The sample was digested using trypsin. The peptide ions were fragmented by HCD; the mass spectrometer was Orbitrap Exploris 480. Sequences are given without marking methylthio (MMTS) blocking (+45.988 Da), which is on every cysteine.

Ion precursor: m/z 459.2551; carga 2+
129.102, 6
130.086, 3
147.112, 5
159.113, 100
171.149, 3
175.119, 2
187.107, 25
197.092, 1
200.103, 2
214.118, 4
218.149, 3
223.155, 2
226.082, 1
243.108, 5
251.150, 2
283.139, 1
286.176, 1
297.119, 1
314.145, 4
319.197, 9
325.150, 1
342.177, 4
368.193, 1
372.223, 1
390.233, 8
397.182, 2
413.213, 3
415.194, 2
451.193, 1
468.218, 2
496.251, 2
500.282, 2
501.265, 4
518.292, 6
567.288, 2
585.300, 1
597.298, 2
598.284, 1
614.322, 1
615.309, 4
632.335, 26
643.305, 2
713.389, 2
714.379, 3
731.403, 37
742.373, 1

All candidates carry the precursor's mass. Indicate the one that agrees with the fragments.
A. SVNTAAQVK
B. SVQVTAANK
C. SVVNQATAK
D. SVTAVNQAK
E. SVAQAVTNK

SVVNQATAK (C). Compare the matched b and y ions: 3 for A, 3 for B, 9 for C, 4 for D and 3 for E.

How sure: 0.99
Peak annotations: y1 at 147.112; y2 at 218.149; y3 at 319.197; y4 at 390.233; y5 at 518.292; y6 at 632.335; y7 at 731.403; b2 at 187.107; b3 at 286.176; y1-18 at 129.102; y1-17 at 130.086; y4-18 at 372.223; y5-18 at 500.282; y5-17 at 501.265; y6-18 at 614.322; y6-17 at 615.309; y7-18 at 713.389; y7-17 at 714.379; a2 at 159.113; QA internal at 200.103; VN internal at 214.118; NQ internal at 243.108; NQA internal at 314.145; VNQ internal at 342.177; VNQA internal at 413.213; NQAT internal at 415.194